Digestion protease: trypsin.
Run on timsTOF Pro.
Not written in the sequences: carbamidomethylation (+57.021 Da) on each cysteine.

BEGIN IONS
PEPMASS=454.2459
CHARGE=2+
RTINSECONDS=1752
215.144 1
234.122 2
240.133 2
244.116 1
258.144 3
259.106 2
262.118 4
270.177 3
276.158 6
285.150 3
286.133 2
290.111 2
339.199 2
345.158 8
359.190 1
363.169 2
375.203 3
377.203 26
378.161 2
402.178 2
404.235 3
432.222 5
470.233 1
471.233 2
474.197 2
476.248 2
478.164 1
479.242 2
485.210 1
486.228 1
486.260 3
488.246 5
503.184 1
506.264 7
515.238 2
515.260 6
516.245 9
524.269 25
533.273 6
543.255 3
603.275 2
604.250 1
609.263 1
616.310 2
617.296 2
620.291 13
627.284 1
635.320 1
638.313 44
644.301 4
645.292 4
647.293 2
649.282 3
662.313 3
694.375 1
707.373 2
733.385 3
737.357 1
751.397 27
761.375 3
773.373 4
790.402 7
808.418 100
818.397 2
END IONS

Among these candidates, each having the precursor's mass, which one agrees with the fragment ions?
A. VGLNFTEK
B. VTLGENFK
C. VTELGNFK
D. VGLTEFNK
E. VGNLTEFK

Choose A, VGLNFTEK. Count the b and y ions that match: 8 for A, 3 for B, 3 for C, 5 for D and 4 for E.

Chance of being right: 99%
Assignments: 234.12 (int NF-CO) | 258.14 (y2-H2O+) | 262.12 (int NF) | 270.18 (b3+) | 276.16 (y2+) | 359.19 (y3-H2O+) | 375.20 (int LNF) | 377.20 (y3+) | 432.22 (int GLNF) | 476.25 (int LNFT) | 506.26 (y4-H2O+) | 524.27 (y4+) | 638.31 (y5+) | 733.39 (y6-H2O+) | 751.40 (y6+) | 761.38 (b7+) | 790.40 (y7-H2O+) | 808.42 (y7+)